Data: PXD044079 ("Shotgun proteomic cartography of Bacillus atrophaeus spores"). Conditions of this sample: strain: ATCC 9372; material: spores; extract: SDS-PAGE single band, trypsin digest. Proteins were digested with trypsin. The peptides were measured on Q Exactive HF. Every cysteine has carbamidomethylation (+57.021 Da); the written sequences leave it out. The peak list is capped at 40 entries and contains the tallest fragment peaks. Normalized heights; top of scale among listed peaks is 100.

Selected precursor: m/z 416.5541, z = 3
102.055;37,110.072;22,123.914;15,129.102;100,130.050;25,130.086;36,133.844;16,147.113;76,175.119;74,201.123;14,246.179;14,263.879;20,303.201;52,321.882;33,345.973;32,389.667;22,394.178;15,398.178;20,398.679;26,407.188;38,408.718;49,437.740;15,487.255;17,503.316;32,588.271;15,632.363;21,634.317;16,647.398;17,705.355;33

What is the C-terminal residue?
K, that is, lysine.

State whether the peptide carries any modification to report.
No modifications to list.

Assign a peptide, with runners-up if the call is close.
KQETEESIGVK (99%)

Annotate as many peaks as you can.
102.06 E immonium; 129.10 y1-H2O; 130.09 y1-NH3; 147.11 y1; 246.18 y2; 303.20 y3; 487.26 b4; 503.32 y5; 632.36 y6

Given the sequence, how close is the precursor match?
We calculate m/z 416.5541, so the error is 0.0 ppm.

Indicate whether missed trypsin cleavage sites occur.
It contains 1, located after K1.

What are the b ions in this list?
b4.